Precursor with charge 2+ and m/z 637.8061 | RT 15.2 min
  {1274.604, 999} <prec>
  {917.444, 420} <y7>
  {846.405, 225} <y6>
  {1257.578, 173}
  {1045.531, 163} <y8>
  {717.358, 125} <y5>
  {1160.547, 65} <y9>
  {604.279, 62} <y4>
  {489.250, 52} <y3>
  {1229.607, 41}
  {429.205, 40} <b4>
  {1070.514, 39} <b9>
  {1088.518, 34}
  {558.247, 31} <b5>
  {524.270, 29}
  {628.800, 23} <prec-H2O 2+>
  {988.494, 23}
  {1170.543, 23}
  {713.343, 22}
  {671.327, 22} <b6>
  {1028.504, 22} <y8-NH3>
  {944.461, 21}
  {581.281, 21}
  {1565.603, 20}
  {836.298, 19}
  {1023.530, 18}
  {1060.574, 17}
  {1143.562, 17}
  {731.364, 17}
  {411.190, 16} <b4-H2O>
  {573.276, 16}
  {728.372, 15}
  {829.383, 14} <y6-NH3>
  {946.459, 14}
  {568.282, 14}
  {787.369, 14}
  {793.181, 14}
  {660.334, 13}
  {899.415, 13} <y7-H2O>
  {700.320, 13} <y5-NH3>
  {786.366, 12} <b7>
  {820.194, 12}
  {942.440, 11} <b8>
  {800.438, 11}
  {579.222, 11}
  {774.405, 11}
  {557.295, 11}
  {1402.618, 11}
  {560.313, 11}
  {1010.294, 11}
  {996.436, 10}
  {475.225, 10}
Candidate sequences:
1) NDKAELDRQW, 99%
Modified residues: none
Precursor mass error: -5.9 ppm
Bond coverage: 9 of 9
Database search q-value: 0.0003
Protein: Protein Red (IK, Q13123)
Protein's organism: Homo sapiens
Measured neutral mass: 1273.598 Da
Residues the ladder does not order: none

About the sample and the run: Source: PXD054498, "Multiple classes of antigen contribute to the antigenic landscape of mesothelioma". The sample derives from Homo sapiens. A protease was not used on the sample before the peptides were measured. The experiment used Bruker Daltonics timsTOF series as its mass spectrometer.